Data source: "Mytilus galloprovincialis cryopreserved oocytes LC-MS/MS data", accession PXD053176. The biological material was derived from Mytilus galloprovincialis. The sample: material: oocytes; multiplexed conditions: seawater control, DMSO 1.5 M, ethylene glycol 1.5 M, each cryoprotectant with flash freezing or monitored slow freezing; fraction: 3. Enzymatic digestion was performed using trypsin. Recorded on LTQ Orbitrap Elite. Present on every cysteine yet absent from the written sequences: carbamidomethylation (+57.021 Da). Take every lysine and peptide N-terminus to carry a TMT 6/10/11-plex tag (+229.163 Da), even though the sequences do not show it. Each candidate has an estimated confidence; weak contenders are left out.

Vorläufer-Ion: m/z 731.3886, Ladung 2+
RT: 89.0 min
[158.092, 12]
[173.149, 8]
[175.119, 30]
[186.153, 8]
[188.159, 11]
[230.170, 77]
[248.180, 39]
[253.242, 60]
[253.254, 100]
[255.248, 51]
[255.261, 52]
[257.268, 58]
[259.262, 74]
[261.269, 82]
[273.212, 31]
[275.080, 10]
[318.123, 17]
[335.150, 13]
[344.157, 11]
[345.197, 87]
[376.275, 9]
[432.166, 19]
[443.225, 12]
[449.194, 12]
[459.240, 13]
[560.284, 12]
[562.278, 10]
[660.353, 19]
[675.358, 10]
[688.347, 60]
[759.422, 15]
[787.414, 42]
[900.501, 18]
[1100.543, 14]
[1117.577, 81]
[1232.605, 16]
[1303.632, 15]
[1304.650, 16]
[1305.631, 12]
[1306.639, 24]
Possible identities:
1. DASGQVRQESR (prob. 70%)
2. DGGLRLGEMER (prob. 10%)
Different peptides fit this precursor.
Precursor neutral mass: 1460.763 Da
Peak annotations for the first candidate:
  175.12 y_1
  675.36 y_5
  1117.58 y_10
  345.20 b_1
  560.28 b_4
  688.35 b_5
  787.41 b_6
  158.09 y_1-NH3
  1100.54 y_10-NH3
  660.35 a_5
  759.42 a_6
  344.16 ASGQ internal
  230.17 tag ion